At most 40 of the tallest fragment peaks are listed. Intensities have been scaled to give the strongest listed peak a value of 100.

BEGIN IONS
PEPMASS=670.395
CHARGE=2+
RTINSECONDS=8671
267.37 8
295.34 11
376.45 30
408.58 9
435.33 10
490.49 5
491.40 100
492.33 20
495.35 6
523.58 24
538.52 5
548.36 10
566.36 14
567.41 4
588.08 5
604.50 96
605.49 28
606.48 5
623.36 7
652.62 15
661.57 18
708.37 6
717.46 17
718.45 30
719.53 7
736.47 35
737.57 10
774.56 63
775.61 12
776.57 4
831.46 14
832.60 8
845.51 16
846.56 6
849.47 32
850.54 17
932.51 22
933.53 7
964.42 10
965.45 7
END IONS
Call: FFLSAGLIDK[TMT6plex] (confidence 99%)
Modified residues: a TMT 6/10/11-plex tag on K10; Theoretical neutral mass: 1338.7750 Da; Explained intensity: 93%; Bond coverage: 8 of 9; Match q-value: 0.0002; Organism: Mus musculus; Measured neutral mass: 1338.775 Da; Order not fixed by the main ion series: none
Fragment annotation: 267.37 = a2, 295.34 = b2, 376.45 = y1, 491.40 = y2, 492.33 = y2 iso1, 495.35 = b4, 523.58 = y8++, 548.36 = b5-H2O, 566.36 = b5, 567.41 = b5 iso1, 588.08 = y9-H2O++, 604.50 = y3, 605.49 = y3 iso1, 623.36 = b6, 661.57 = parent-H2O++, 708.37 = a7, 717.46 = y4, 718.45 = b7-H2O, 719.53 = b7-H2O iso1, 736.47 = b7, 737.57 = b7 iso1, 774.56 = y5, 775.61 = y5 iso1, 831.46 = b8-H2O, 832.60 = b8-H2O iso1, 845.51 = y6, 846.56 = y6 iso1, 849.47 = b8, 850.54 = b8 iso1, 932.51 = y7, 933.53 = y7 iso1, 964.42 = b9, 965.45 = b9 iso1

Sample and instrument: The origin of the sample is Mus musculus. The sample: strain: C2C12; material: myoblast cells; treatment: APEX-galectin-1 proximity labeling; extract: streptavidin enrichment of biotinylated proteins. Protein cleavage by trypsin. Run on Orbitrap Fusion, fragmented with CID. The fragment scans are low resolution (about ±0.5 m/z).